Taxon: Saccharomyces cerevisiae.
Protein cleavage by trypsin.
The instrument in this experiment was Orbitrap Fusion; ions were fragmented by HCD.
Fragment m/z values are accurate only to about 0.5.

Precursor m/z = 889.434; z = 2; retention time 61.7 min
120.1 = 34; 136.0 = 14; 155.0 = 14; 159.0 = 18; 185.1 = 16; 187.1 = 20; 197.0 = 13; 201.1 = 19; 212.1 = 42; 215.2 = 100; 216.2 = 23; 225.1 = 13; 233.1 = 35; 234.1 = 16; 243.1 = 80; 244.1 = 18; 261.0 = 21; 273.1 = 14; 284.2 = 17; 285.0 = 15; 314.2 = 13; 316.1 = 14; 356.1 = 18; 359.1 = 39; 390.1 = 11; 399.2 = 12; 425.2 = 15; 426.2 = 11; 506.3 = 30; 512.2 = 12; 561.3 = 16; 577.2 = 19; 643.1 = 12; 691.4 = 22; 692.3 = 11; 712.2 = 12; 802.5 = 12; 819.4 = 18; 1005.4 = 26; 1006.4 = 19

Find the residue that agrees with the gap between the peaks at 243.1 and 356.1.
The gap comes to 113.0. The residue that fits is leucine or isoleucine (L/I), residue mass 113.1.

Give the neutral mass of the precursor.
1776.853 Da, where the mass equals 2 times (m/z − 1.00728).

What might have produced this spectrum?
EIISSGWDAQNAFFGK(+8.01) (near certain, 99%)

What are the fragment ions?
215.2	a2
243.1	b2
212.1	y2
359.1	y3
120.1	F immonium
506.3	y4
1005.4	y9
691.4	y6
577.2	y5
1006.4	y9 iso1
159.0	W immonium
356.1	b3
819.4	y7
425.2	b4-H2O
155.0	y1
225.1	b2-H2O
512.2	b5-H2O
692.3	y6 iso1

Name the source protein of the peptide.
ATP-dependent RNA helicase DBP10 (DBP10, Q12389), residues 651 to 666.

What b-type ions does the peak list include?
b2 and b3.

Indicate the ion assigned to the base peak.
The signal at m/z 215.2 is annotated a2: the first 2 residues (EI), charge 1+, minus CO.